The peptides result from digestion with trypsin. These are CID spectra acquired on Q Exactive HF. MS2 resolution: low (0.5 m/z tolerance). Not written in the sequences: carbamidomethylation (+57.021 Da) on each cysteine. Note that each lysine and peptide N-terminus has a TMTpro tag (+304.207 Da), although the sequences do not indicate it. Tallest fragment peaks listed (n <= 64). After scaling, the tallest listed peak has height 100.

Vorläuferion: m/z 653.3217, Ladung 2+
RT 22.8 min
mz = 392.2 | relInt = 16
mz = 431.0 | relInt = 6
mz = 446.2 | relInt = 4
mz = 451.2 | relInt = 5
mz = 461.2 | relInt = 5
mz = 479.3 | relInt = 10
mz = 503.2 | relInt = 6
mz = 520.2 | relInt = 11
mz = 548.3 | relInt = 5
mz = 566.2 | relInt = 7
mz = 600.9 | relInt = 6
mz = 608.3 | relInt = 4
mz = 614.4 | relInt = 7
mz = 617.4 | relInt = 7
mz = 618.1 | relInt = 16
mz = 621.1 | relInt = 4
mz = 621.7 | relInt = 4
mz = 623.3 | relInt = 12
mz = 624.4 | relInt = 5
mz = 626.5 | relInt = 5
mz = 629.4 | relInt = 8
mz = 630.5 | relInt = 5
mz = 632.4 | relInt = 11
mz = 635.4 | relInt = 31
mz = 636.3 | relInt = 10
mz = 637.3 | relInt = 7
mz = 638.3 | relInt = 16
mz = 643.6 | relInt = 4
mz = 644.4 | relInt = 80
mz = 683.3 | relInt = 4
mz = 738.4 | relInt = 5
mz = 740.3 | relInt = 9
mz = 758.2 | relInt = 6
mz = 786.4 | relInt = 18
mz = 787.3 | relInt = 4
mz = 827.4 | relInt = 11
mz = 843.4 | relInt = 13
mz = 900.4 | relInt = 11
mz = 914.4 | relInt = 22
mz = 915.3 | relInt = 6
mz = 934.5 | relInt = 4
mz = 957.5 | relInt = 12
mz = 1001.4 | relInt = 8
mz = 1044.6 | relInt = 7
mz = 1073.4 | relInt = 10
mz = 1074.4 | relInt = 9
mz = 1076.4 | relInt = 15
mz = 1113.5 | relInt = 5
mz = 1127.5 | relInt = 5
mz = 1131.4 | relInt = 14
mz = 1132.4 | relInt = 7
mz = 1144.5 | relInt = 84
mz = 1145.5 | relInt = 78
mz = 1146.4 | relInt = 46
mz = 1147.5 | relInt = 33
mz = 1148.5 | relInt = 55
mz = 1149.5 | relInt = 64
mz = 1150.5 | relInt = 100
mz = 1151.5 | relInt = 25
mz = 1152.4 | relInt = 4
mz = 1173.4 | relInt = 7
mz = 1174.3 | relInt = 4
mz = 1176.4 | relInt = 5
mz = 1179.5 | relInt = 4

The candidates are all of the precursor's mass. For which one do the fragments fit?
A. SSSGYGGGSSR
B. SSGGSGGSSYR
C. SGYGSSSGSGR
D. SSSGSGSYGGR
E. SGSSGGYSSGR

Answer: A

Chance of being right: 0.99
Peak annotations: 392.2 [b1]; 446.2 [y5-NH3]; 451.2 [a2]; 461.2 [b2-H2O]; 479.3 [b2]; 503.2 [y6-NH3]; 520.2 [y6]; 548.3 [b3-H2O]; 566.2 [b3]; 623.3 [b4]; 624.4 [b4 13C]; 644.4 [precursor-H2O(2+)]; 683.3 [y7]; 740.3 [y8]; 786.4 [b5]; 787.3 [b5 13C]; 827.4 [y9]; 843.4 [b6]; 900.4 [b7]; 914.4 [y10]; 915.3 [y10 13C]; 957.5 [b8]; 1044.6 [b9]; 1113.5 [b10-H2O]; 1131.4 [b10]; 1132.4 [b10 13C]